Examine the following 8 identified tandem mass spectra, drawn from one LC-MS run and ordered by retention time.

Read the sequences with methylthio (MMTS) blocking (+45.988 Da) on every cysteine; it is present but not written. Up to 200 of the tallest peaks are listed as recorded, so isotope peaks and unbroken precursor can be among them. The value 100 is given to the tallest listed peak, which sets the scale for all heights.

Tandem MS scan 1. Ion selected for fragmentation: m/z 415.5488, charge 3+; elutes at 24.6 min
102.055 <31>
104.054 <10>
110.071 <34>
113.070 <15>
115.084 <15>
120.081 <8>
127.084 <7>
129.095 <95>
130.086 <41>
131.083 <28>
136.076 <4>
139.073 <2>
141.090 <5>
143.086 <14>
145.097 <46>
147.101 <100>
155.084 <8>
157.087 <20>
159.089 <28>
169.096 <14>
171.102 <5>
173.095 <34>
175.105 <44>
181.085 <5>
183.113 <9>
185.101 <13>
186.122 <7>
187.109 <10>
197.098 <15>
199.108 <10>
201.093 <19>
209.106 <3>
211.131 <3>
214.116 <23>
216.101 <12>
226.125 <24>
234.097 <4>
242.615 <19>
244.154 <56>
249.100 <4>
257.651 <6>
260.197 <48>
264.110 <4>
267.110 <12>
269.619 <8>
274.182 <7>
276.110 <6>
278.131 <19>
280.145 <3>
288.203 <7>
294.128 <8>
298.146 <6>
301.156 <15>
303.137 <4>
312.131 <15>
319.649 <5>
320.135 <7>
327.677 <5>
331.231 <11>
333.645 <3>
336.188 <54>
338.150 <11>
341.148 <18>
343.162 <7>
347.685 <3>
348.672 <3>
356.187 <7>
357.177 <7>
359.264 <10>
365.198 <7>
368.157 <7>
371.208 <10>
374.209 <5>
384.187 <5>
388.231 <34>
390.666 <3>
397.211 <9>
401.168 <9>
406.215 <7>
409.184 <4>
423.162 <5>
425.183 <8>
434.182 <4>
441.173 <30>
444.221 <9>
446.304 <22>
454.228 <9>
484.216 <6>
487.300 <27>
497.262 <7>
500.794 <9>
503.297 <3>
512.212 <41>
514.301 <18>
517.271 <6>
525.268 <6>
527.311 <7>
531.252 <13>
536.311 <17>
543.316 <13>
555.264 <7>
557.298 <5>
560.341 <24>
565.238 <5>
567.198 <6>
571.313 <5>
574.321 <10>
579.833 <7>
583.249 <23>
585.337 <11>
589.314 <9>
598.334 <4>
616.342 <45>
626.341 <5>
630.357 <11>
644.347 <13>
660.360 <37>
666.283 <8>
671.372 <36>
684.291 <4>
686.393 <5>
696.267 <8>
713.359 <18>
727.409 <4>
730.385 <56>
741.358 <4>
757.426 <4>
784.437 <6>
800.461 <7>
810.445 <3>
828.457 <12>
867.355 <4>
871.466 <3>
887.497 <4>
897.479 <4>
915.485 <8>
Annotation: 102.055 immonium E, 110.071 immonium H, 130.086 y1-NH3+, 260.197 y2+, 312.131 b3+, 333.645 b7-H2O++, 359.264 y3+, 390.666 b8-H2O++, 423.162 b4-H2O+, 434.182 b9-H2O++, 441.173 b4+, 446.304 y4+, 484.216 b10-NH3++, 512.212 b5+, 543.316 y5-NH3+, 560.341 y5+, 565.238 b6-H2O+, 583.249 b6+, 666.283 b7-H2O+, 684.291 b7+, 867.355 b9-H2O+, 915.485 y9-NH3+
Proposed peptide: SSHEAATNSVLK as its M+1 isotope
P(correct): 0.99
Other possibilities: nothing close

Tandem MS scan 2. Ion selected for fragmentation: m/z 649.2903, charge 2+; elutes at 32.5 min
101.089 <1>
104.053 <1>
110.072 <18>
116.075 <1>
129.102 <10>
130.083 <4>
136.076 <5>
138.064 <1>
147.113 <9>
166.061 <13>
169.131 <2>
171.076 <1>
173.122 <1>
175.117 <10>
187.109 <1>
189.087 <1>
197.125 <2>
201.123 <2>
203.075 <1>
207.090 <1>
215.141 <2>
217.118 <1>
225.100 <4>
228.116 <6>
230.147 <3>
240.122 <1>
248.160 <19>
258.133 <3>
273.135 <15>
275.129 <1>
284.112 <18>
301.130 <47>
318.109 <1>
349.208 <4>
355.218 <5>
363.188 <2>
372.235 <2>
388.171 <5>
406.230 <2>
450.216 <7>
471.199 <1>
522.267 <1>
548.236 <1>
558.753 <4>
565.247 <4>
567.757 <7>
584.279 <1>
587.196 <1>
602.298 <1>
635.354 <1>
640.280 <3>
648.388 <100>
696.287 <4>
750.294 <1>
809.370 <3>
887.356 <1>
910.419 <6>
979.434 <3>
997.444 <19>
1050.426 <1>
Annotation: 104.053 immonium M, 110.072 immonium H, 129.102 y1-H2O+, 136.076 immonium Y, 147.113 y1+, 171.076 internal ST-H2O, 189.087 internal ST, 215.141 internal TL, 225.100 internal HS, 230.147 y2-H2O+, 248.160 y2+, 273.135 a2+, 301.130 b2+, 363.188 y3+, 450.216 y4+, 471.199 b4-H2O+, 558.753 y10-H2O++, 565.247 y5+, 567.757 y10++, 584.279 b5-H2O+, 602.298 b5+, 640.280 precursor-H2O++, 696.287 y6+, 809.370 y7+, 910.419 y8+, 979.434 y9-H2O+, 997.444 y9+, 1050.426 b9+
Proposed peptide: YHSTLMDSDTK
P(correct): 0.99
Other possibilities: nothing close

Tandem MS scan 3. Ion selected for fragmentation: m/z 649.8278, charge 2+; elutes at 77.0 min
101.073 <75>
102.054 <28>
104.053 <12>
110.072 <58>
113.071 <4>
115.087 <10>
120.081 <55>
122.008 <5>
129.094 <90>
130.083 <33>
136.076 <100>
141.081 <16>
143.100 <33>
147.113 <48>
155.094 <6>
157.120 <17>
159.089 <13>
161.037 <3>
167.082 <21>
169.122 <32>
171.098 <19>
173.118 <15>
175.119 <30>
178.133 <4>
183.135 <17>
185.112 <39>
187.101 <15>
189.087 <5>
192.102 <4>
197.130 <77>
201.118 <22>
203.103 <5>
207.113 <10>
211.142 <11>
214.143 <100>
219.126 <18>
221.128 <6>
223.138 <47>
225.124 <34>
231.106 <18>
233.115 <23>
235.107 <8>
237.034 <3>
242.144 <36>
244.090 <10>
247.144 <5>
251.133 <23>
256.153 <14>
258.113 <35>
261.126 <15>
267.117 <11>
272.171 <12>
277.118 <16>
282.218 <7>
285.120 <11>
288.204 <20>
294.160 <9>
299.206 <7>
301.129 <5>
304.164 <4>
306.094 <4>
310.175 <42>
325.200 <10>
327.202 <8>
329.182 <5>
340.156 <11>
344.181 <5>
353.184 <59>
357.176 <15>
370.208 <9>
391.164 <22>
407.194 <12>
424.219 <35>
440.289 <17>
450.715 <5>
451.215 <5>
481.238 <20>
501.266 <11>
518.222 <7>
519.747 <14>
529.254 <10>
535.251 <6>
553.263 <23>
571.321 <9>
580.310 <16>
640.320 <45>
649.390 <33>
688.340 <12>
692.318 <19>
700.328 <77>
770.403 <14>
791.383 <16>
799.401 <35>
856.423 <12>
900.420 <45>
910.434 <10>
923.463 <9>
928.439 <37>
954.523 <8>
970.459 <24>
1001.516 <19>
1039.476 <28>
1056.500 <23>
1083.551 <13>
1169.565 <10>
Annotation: 102.054 immonium E, 120.081 immonium F, 136.076 immonium Y, 147.113 y1+, 225.124 b2-NH3+, 310.175 y2+, 353.184 b3-NH3+, 357.176 internal QEV, 370.208 b3+, 407.194 y3-NH3+, 424.219 y3+, 481.238 b4-H2O+, 519.747 y8-H2O++, 535.251 y4-H2O+, 553.263 y4+, 580.310 b5-H2O+, 640.320 precursor-H2O++, 700.328 y5+, 799.401 y6+, 856.423 b7-H2O+, 910.434 y7-H2O+, 928.439 y7+, 970.459 b8-H2O+, 1039.476 y8-NH3+, 1056.500 y8+
Proposed peptide: QLQEVFENYK as its M+1 isotope
P(correct): 0.99
Other possibilities: nothing close

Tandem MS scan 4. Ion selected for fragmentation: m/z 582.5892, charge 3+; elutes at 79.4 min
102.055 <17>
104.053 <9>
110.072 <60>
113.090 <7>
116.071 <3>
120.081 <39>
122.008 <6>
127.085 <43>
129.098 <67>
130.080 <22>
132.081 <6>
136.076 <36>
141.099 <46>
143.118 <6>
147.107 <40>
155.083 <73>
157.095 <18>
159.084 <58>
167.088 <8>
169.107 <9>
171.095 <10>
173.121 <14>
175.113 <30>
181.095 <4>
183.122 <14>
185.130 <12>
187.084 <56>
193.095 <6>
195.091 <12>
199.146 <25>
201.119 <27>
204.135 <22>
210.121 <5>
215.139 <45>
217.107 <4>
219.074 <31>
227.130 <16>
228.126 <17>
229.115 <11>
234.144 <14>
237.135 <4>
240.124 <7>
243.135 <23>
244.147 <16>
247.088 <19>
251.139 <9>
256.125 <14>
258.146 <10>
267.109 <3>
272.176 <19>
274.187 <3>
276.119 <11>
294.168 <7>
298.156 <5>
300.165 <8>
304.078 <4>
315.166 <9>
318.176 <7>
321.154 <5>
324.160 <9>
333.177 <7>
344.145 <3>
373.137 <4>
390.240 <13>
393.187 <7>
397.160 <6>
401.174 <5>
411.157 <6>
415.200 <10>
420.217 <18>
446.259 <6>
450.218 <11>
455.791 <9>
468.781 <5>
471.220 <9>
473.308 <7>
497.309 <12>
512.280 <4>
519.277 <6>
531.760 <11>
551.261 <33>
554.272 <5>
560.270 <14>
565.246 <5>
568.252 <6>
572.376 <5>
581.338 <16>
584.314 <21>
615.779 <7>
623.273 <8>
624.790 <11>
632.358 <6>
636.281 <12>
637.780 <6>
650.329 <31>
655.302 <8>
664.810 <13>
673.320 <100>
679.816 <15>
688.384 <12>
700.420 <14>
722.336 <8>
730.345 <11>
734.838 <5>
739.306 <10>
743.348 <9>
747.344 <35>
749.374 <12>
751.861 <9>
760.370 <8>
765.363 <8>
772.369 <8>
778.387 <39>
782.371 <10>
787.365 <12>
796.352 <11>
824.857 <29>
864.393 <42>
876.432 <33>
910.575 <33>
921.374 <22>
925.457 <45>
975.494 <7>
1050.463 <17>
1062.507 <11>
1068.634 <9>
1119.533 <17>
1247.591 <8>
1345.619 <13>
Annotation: 102.055 immonium E, 104.053 immonium M, 110.072 immonium H, 120.081 immonium F, 127.085 a2+, 155.083 b2+, 304.078 internal GPC, 411.157 b8++, 420.217 y4+, 531.760 y9++, 551.261 y5+, 560.270 y10++, 568.252 internal PEGHF, 615.779 y11-H2O++, 624.790 y11++, 650.329 y6+, 664.810 y12-NH3++, 673.320 y12++, 739.306 y13-NH3++, 760.370 y7-H2O+, 778.387 y7+, 796.352 y14++, 824.857 y15++, 925.457 y8+, 1062.507 y9+, 1119.533 y10+, 1345.619 y12+
Proposed peptide: PGPCPEGHFQVMGTSR
P(correct): 0.99
Other possibilities: nothing close

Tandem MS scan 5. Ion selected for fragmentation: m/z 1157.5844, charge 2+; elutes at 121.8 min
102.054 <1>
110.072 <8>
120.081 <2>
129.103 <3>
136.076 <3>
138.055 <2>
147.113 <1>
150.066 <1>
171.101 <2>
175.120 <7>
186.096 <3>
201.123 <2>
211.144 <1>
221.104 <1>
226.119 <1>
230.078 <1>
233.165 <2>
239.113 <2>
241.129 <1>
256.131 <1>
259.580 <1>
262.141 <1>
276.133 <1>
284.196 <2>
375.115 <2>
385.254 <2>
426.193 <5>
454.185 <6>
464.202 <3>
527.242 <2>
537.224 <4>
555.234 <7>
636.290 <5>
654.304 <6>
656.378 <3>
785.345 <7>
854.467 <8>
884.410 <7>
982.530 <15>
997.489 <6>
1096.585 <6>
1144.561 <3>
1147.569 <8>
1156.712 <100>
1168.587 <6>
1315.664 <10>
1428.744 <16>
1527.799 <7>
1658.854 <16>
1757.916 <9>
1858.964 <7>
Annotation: 110.072 immonium H, 120.081 immonium F, 175.120 y1+, 201.123 internal TV, 211.144 internal PI, 221.104 internal HT-H2O, 226.119 internal QP, 239.113 internal HT, 385.254 y3+, 426.193 a5+, 454.185 b5+, 537.224 b6-H2O+, 555.234 b6+, 636.290 b7-H2O+, 654.304 b7+, 656.378 y6+, 785.345 b8+, 854.467 y8+, 884.410 b9+, 982.530 y9+, 997.489 b10+, 1144.561 b11+, 1147.569 precursor-H2O++, 1168.587 y11+, 1315.664 y12+, 1428.744 y13+, 1527.799 y14+, 1658.854 y15+, 1757.916 y16+, 1858.964 y17+
Proposed peptide: GAGMHTVMVLFADQPTPSSPIR as its M+2 isotope
P(correct): 0.99
Other possibilities: nothing close

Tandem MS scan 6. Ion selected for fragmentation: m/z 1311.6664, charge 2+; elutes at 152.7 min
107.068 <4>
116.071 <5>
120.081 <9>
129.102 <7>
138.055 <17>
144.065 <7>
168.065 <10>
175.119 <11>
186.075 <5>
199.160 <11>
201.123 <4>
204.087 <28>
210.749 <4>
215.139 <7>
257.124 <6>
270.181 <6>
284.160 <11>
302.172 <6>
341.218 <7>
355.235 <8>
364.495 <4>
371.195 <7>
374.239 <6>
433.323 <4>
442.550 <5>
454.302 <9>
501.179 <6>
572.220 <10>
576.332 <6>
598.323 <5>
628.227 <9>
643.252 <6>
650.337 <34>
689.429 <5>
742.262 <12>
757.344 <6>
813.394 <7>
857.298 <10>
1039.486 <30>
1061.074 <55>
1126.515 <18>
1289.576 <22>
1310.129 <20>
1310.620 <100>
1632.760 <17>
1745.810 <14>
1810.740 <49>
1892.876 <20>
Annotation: 120.081 immonium F, 175.119 y1+, 284.160 b3-H2O+, 302.172 b3+, 341.218 internal LIN, 598.323 b6-H2O+, 650.337 y6+, 757.344 y13-H2O++, 813.394 y7+, 1039.486 y9+, 1126.515 y10+, 1289.576 y11+, 1632.760 y14+, 1745.810 y15+, 1892.876 y16+
Proposed peptide: STLINSLFLTELYSPEYPGPSHR as its M+1 isotope
P(correct): 0.90
Other possibilities: nothing close

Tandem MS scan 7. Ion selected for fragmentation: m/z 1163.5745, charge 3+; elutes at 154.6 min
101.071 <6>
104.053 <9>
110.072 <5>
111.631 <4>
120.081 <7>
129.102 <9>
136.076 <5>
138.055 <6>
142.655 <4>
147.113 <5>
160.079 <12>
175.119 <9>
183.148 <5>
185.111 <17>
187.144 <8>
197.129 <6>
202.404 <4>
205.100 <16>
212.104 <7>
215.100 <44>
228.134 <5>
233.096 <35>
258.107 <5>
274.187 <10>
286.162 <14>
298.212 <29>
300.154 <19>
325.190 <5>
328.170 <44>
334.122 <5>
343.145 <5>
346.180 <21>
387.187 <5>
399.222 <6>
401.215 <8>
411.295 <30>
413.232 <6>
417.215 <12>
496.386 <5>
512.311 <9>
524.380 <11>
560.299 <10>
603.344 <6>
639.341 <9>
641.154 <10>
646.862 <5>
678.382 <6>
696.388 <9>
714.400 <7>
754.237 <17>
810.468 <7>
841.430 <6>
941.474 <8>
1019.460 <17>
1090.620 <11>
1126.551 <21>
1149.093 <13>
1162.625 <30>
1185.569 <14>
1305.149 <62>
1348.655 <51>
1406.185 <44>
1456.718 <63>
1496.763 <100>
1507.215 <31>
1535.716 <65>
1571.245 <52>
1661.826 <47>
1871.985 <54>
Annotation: 104.053 immonium M, 110.072 immonium H, 120.081 immonium F, 175.119 y1+, 205.100 a2+, 215.100 internal DV, 228.134 internal IN, 233.096 b2+, 274.187 y2+, 328.170 b3-H2O+, 346.180 b3+, 417.215 b4+, 603.344 y5+, 1090.620 y9+, 1305.149 y23++, 1348.655 y24++, 1406.185 y25++, 1456.718 y26++, 1507.215 y27++, 1535.716 y28++, 1571.245 y29++, 1661.826 y14+, 1871.985 y16+
Proposed peptide: MTIAGTTDSPTDVTSHPIPTEEDINFILSEVR as its M+2 isotope
P(correct): 0.90
Other possibilities: nothing close

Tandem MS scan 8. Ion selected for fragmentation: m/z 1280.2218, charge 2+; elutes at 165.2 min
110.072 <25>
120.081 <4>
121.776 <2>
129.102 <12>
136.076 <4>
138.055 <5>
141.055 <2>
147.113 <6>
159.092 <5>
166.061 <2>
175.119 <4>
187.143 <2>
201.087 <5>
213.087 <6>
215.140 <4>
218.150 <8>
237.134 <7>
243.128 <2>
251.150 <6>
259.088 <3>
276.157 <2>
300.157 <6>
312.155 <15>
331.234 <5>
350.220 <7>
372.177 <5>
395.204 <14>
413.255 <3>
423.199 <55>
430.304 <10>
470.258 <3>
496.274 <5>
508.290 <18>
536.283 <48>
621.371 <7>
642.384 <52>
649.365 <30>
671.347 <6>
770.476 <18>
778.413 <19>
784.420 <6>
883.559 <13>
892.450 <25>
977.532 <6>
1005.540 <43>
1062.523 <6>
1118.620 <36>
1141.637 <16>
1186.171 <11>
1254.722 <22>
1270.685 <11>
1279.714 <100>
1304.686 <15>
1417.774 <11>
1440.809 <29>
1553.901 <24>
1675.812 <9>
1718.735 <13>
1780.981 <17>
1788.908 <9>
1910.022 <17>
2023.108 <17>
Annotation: 110.072 immonium H, 129.102 y1-H2O+, 147.113 y1+, 159.092 immonium W, 213.087 internal PD, 218.150 y2+, 237.134 internal VH, 251.150 internal HL, 312.155 internal PDV, 331.234 y3+, 350.220 internal VHL, 372.177 internal LEE, 395.204 a4+, 413.255 internal ILW, 423.199 b4+, 430.304 y4+, 470.258 internal LLEN, 496.274 internal PDVLA, 508.290 a5+, 536.283 b5+, 621.371 a6+, 642.384 y6+, 649.365 b6+, 770.476 y7+, 778.413 b7+, 883.559 y8+, 892.450 b8+, 1005.540 b9+, 1118.620 b10+, 1141.637 y10+, 1254.722 y11+, 1279.714 precursor++, 1304.686 b11+, 1417.774 b12+, 1440.809 y12+, 1553.901 y13+
Proposed peptide: ADVHLLENILWLEELKPDVLAK as its M+1 isotope
P(correct): 0.99
Other possibilities: nothing close

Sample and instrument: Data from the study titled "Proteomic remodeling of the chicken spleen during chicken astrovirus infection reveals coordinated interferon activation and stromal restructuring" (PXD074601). The sample comes from Gallus gallus. The study asks how chicken astrovirus infection, linked to white chick syndrome, changes the spleen proteome. Twenty-one-day-old specific-pathogen-free White Leghorn chickens were orally infected with the virus or given PBS, and spleens taken 4 days later were compared by label-free quantitative proteomics and integrated with earlier RNA-seq data. Sample details: strain: specific-pathogen-free White Leghorn; material: spleen; time: 4 days post-infection. Digestion enzyme: trypsin. The mass spectrometer was Q Exactive.